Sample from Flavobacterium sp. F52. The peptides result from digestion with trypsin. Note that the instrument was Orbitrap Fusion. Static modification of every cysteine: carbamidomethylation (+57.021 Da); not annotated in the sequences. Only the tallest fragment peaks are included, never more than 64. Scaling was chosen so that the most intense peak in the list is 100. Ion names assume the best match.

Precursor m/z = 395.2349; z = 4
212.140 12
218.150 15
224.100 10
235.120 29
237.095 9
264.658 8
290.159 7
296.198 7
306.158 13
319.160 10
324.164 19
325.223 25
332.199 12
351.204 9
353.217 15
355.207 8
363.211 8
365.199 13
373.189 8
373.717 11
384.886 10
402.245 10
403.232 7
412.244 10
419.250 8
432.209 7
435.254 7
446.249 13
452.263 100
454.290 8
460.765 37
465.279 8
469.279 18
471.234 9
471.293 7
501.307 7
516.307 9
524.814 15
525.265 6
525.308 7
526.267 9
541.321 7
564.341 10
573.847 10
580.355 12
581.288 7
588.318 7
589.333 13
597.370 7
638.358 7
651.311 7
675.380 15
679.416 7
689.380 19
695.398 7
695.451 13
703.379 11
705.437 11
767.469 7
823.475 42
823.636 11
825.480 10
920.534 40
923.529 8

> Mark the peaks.
218.150 y2, 355.207 y3, 452.263 y4, 580.355 y5, 679.416 y6, 823.475 y8, 412.244 y8(2+), 920.534 y9, 460.765 y9(2+), 524.814 y10(2+), 403.232 y8-18(2+), 516.307 y10-17(2+), 353.217 b4-64, 325.223 int. VKP, 363.211 int. KPH, 469.279 int. PGSVK

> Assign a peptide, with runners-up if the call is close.
GM[+15.9949]VIIKPGSVKPHAK
Assignment confidence: 99%